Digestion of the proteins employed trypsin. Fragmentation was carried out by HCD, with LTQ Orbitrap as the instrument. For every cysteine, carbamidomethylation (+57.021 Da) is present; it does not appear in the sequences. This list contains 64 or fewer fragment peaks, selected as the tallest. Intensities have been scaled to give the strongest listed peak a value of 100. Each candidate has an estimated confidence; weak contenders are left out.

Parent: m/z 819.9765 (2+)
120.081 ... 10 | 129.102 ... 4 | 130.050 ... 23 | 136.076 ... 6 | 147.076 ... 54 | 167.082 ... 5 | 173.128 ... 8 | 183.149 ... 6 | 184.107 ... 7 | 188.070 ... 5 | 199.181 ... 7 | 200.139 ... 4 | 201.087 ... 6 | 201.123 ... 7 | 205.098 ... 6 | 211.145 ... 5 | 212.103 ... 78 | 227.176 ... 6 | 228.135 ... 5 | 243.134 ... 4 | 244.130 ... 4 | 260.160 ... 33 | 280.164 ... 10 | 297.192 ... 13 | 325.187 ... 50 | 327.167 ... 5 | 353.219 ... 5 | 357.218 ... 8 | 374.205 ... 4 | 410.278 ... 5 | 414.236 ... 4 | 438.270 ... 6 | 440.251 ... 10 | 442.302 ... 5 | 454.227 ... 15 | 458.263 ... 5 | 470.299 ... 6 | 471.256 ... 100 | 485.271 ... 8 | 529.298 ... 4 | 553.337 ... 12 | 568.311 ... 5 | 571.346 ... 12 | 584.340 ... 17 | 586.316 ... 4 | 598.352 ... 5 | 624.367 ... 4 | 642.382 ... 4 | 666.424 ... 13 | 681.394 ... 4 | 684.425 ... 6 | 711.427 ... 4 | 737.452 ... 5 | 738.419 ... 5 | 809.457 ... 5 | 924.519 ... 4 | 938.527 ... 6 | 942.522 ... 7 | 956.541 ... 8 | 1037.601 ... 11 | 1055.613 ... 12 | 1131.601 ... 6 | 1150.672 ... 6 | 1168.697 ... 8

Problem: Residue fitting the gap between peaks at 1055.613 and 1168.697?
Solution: The difference is 113.084, which corresponds to leucine or isoleucine (L/I), residue mass 113.084.

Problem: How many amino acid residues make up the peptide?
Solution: 17 residues in total.

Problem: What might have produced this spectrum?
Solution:
1) LLSGVTIASGGVLPNIQ (prob. 0.99)

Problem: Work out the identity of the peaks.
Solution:
y1-NH3 130.05
y1 147.08
int. LS-CO 173.13
int. LP-CO 183.15
int. PN-CO 184.11
a2 199.18
int. NI-CO 200.14
int. LS 201.12
int. LP 211.15
int. PN 212.10
b2 227.18
int. NI 228.14
y2-NH3 243.13
int. SGV 244.13
y2 260.16
int. LPN 325.19
b4-H2O 353.22
y3 374.21
int. LPNI 438.27
a5 442.30
y4-NH3 454.23
b5 470.30
y4 471.26
b6-H2O 553.34
b6 571.35
y5 584.34
b7-H2O 666.42
b7 684.43
b8-H2O 737.45
b11-H2O 938.53
b11 956.54
b12-H2O 1037.60
b12 1055.61
b13 1168.70

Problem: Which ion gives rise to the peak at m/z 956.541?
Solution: That peak, m/z 956.541, is b11: the first 11 residues (LLSGVTIASGG), charge 1+.

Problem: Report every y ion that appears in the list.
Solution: y1, y2, y3, y4 and y5.